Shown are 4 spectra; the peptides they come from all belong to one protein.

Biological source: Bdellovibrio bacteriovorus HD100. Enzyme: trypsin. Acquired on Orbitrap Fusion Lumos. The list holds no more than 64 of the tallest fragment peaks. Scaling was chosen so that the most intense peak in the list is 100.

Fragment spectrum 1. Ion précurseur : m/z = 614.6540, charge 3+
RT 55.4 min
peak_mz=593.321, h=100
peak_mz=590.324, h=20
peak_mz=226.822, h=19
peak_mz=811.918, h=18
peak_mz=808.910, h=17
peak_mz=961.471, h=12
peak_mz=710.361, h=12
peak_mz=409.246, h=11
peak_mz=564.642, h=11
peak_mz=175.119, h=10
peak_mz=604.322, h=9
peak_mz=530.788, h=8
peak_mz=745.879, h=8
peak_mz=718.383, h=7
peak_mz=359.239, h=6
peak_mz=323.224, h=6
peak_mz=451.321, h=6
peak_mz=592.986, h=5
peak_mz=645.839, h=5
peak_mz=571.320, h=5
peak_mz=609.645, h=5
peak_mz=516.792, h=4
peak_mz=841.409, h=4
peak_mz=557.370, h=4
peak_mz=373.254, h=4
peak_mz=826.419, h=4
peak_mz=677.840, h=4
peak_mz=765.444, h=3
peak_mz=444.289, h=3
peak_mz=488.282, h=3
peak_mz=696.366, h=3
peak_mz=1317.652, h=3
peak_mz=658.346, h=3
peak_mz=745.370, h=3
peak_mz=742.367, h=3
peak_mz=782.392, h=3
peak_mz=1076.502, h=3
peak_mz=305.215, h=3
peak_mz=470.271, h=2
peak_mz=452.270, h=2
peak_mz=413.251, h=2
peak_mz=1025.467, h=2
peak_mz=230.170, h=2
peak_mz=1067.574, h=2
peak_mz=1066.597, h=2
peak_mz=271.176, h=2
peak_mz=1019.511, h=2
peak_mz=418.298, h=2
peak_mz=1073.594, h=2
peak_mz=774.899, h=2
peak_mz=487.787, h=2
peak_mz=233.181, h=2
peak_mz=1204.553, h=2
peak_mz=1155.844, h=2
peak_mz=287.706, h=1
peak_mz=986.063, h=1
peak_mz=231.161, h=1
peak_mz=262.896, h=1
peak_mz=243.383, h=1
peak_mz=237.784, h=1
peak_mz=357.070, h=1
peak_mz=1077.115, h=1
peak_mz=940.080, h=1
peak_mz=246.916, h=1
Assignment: [+304.2071]-RLQDNEFM[+15.9949]EALR (0.99)
Marked peaks:
| m/z | ion |
|---|---|
| 593.32 | parent-CH4SO+++ |
| 961.47 | y8-CH4SO |
| 409.25 | b4++ |
| 175.12 | y1 |
| 604.32 | b7++ |
| 530.79 | b6++ |
| 718.38 | y6-CH4SO |
| 359.24 | y3 |
| 571.32 | y5-CH4SO |
| 557.37 | b2-NH3 |
| 677.84 | b8++ |
| 488.28 | y4 |
| 742.37 | b9++ |
| 782.39 | y6 |
| 1076.50 | y9-CH4SO |
| 305.22 | whole tag |
| 470.27 | y4-H2O |
| 1025.47 | y8 |
| 271.18 | y2-NH3 |
| 1204.55 | y10-CH4SO |
| 287.71 | b2++ |
| 231.16 | b1++ |

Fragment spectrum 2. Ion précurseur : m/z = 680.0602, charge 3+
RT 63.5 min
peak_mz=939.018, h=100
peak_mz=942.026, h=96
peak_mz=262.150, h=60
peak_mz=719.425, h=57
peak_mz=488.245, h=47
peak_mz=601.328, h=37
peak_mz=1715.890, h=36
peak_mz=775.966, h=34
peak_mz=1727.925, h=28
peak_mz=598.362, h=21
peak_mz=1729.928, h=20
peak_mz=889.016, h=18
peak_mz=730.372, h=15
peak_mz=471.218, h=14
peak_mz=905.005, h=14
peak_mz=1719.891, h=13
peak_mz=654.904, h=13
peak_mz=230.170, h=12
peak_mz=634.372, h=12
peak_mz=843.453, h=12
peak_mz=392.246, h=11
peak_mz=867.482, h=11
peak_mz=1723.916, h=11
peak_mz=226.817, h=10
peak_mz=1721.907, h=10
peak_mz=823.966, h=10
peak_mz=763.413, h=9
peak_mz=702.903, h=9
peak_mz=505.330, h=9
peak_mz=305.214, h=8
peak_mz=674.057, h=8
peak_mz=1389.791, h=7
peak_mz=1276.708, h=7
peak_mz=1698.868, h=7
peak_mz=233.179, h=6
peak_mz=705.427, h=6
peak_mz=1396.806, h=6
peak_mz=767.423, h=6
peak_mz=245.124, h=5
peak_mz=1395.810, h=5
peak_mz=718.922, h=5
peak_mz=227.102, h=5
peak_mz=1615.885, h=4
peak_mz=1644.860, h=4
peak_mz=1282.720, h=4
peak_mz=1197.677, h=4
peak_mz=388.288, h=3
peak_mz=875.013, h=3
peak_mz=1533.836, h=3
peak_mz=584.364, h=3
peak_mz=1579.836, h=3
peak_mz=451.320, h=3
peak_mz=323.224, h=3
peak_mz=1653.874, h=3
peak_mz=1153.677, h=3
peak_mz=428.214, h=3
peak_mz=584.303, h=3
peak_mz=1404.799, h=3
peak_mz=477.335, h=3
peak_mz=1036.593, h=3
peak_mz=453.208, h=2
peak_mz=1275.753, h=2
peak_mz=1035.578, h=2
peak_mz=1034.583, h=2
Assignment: [+304.2071]-SIEEK[+304.2071]IEIPESR (0.99)
Marked peaks:
| m/z | ion |
|---|---|
| 262.15 | y2 |
| 719.43 | b7++ |
| 488.25 | y4 |
| 601.33 | y5 |
| 775.97 | b8++ |
| 598.36 | b5++ |
| 889.02 | b10++ |
| 730.37 | y6 |
| 471.22 | y4-NH3 |
| 654.90 | b6++ |
| 634.37 | b3 |
| 843.45 | y7 |
| 392.25 | b1 |
| 823.97 | y11++ |
| 763.41 | b4 |
| 702.90 | y9++ |
| 505.33 | b2 |
| 305.21 | whole tag |
| 674.06 | parent-H2O+++ |
| 767.42 | y10++ |
| 245.12 | y2-NH3 |
| 227.10 | internal PE |
| 1533.84 | y10 |
| 584.30 | y5-NH3 |
| 1404.80 | y9 |
| 477.34 | a2 |
| 1275.75 | y8 |

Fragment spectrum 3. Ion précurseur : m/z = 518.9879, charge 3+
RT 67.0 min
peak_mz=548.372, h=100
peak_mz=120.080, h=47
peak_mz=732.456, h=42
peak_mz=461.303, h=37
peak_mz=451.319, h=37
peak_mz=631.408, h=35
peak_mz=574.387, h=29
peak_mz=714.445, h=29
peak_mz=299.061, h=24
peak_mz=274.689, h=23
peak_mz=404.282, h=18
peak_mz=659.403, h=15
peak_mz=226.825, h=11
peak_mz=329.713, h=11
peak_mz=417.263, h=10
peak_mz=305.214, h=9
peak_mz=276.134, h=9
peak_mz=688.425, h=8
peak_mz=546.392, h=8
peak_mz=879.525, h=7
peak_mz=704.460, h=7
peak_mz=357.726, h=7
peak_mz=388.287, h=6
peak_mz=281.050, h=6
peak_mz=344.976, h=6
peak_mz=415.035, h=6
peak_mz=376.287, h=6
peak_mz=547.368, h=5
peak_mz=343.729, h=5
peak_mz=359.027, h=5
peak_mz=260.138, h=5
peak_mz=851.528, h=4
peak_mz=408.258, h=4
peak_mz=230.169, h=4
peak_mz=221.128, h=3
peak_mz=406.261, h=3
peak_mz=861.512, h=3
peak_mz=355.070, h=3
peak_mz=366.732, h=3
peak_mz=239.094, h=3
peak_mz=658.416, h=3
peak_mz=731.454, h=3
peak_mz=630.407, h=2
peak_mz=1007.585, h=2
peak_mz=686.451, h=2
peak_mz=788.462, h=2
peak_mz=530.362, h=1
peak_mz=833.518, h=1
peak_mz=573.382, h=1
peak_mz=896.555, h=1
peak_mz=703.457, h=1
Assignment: [+304.2071]-VGIGTFQPK[+304.2071] (0.99)
Marked peaks:
| m/z | ion |
|---|---|
| 548.37 | y2 |
| 120.08 | immonium F |
| 732.46 | b5 |
| 461.30 | b2 |
| 451.32 | y1 |
| 631.41 | b4 |
| 574.39 | b3 |
| 714.45 | b5-H2O |
| 274.69 | y2++ |
| 404.28 | b1 |
| 659.40 | y3-NH3 |
| 305.21 | whole tag |
| 276.13 | internal FQ |
| 546.39 | a3 |
| 879.53 | b6 |
| 704.46 | a5 |
| 376.29 | a1 |
| 851.53 | a6 |
| 861.51 | b6-H2O |
| 658.42 | y3-H2O |
| 1007.59 | b7 |
| 530.36 | y2-H2O |

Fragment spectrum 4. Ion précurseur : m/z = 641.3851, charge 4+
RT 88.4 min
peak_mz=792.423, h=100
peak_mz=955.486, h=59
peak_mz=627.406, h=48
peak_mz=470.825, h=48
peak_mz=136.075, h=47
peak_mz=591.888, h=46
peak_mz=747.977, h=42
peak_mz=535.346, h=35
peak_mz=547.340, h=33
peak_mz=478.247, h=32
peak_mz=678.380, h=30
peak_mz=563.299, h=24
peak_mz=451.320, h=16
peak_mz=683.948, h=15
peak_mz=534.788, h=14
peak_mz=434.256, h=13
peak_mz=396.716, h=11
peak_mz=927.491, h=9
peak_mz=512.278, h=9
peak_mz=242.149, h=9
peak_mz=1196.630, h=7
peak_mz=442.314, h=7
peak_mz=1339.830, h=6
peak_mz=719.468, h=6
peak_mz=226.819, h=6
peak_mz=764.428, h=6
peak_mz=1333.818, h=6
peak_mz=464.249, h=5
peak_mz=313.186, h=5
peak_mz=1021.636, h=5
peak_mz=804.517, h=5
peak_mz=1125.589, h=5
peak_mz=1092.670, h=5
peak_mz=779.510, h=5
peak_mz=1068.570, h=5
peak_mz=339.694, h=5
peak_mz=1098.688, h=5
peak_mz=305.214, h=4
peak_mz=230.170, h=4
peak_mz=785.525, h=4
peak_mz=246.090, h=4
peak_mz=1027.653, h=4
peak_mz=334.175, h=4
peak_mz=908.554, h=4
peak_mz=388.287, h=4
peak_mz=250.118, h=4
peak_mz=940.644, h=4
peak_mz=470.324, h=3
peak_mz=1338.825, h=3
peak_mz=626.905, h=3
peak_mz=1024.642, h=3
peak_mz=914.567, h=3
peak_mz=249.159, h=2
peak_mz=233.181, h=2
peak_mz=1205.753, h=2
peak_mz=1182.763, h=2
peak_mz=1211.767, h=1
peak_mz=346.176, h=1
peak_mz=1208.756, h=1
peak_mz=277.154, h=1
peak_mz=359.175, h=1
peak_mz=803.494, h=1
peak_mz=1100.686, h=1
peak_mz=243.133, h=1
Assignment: [+304.2071]-EIMNYIGALALEGK[+304.2071]K[+304.2071] (0.99)
Marked peaks:
| m/z | ion |
|---|---|
| 792.42 | b4 |
| 955.49 | b5 |
| 627.41 | y6++ |
| 470.83 | y3++ |
| 136.08 | immonium Y |
| 591.89 | y5++ |
| 747.98 | y9++ |
| 535.35 | y4++ |
| 547.34 | b2 |
| 678.38 | b3 |
| 451.32 | y1 |
| 683.95 | y7++ |
| 434.26 | b1 |
| 927.49 | a5 |
| 242.15 | internal IGA |
| 1196.63 | b8 |
| 442.31 | y2++ |
| 719.47 | y8++ |
| 764.43 | a4 |
| 313.19 | internal GALA |
| 804.52 | y10++ |
| 1125.59 | b7 |
| 1068.57 | b6 |
| 305.21 | whole tag |
| 246.09 | internal MN |
| 334.18 | internal YIG |
| 940.64 | y3 |
| 249.16 | internal YI-CO |
| 1182.76 | y5 |
| 277.15 | internal YI |
| 359.18 | internal IMN |
| 243.13 | internal LE |

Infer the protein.
Serine protein kinase (prkA, Q6MR70).

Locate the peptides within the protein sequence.
VGIGTFQPK (248-256), RLQDNEFMEALR (351-362), SIEEKIEIPESR (579-590), EIMNYIGALALEGKK (597-611).

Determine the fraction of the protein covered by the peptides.
48 of 691 amino acid residues (7%).